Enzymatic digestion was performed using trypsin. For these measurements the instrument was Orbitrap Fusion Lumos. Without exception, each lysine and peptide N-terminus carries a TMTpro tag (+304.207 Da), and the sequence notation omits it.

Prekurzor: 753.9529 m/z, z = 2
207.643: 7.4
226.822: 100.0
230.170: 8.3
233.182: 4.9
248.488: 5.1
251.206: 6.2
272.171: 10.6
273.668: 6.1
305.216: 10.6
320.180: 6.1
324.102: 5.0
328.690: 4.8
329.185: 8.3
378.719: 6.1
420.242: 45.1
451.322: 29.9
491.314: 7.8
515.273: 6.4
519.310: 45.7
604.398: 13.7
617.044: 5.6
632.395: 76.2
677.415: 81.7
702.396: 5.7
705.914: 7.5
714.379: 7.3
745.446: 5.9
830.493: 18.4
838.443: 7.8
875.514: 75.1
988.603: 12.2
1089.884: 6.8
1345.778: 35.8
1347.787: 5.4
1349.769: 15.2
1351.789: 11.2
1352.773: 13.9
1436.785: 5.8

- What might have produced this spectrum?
  1. DVLPTPEK: strong, 95%

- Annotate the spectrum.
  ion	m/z
whole tag	305.22
b(1)	420.24
y(1)	451.32
a(2)	491.31
b(2)	519.31
a(3)	604.40
b(3)	632.40
y(3)	677.42
precursor-NH3^2	745.45
b(5)	830.49
y(5)	875.51
y(6)	988.60

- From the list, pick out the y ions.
  y1, y3, y5 and y6.

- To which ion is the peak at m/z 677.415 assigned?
  The m/z 677.415 peak is y(3), meaning the last 3 residues (PEK), charge 1+.